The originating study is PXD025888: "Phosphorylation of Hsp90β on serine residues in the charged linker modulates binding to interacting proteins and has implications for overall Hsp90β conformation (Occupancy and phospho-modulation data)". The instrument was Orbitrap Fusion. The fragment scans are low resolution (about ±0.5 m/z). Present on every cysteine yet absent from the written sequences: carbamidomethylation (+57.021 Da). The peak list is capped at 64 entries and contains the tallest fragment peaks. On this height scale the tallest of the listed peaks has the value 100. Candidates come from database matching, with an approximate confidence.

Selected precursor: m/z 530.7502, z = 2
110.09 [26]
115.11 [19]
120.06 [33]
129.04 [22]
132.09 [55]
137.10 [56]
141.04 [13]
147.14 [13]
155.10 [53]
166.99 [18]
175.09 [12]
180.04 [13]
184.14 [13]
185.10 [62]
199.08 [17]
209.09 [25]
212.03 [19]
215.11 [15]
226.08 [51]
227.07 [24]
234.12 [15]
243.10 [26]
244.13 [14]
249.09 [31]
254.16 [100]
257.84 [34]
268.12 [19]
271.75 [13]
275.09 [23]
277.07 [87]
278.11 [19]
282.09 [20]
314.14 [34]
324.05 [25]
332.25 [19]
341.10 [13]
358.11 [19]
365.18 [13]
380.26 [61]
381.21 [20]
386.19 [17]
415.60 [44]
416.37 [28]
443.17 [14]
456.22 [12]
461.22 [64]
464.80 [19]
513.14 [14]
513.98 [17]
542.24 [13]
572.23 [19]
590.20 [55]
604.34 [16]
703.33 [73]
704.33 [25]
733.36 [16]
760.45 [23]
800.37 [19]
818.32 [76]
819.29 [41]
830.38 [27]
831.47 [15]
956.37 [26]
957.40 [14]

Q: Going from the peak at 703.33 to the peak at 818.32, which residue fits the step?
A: They sit 114.99 apart, and that matches aspartate (D) (residue mass 115.03).

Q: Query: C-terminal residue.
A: Arginine, R.

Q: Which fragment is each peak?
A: y1 +R(+10) (185.10); y2 +E (314.14); y3 +F (461.22); y4 +E (590.20); y5 +L (703.33); y6 +D (818.32); b2 +NQ (243.10); b3 +D (358.11); y1-H2O (166.99); y6-H2O (800.37); b2-NH3 (226.08); b3-NH3 (341.10); a2 (215.11); y3-H2O or a4 (443.17); y4-H2O or a5 (572.23); imm. F (120.06); y5 isotope (704.33); y6 isotope (819.29)

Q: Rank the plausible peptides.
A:
* NQDLEFER(+10) [almost certain]

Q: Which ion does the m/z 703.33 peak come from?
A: The annotation at m/z 703.33 is y5, which stands for the last 5 residues (LEFER), charge 1+.

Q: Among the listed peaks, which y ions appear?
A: y1, y2, y3, y4, y5 and y6.

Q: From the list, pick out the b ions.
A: b2 and b3.

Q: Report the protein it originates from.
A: Cytoplasmic aconitate hydratase (ACO1, P21399), residues 142 to 149.